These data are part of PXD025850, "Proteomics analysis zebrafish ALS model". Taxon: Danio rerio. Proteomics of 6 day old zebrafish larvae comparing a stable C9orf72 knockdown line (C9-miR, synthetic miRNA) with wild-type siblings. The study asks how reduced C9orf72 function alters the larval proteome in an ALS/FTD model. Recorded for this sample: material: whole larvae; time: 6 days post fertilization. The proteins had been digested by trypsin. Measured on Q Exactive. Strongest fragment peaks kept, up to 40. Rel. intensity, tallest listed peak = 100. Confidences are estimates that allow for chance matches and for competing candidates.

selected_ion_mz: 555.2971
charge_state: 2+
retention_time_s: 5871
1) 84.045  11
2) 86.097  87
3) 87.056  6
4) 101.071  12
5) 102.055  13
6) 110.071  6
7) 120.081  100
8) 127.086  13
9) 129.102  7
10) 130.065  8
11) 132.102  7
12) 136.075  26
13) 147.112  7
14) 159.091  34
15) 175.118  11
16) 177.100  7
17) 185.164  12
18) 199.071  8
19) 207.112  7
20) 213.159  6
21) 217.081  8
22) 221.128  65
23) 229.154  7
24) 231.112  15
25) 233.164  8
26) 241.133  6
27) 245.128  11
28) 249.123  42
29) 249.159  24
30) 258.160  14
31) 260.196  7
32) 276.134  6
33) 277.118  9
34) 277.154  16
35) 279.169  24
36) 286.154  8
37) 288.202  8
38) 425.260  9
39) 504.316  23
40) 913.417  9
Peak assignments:
- 84.045: imm. E-H2O
- 86.097: imm. L/I
- 102.055: a(1)
- 120.081: imm. F
- 129.102: y(1)-H2O
- 147.112: y(1)
- 199.071: internal SE-H2O
- 217.081: internal SE
- 245.128: internal PF
- 249.123: a(2)
- 260.196: y(2)
- 277.118: b(2)
- 504.316: y(4)
Likeliest peptide: EFSEIPFLK (98%)
Modified residues: none; Precursor mass error: -0.7 ppm; Intensity explained: 47%; Bond coverage: 4 of 8; From protein: Poly [ADP-ribose] polymerase 1 (parp1, Q5RHR0); Protein positions: 332-340; Observed mass: 1108.580 Da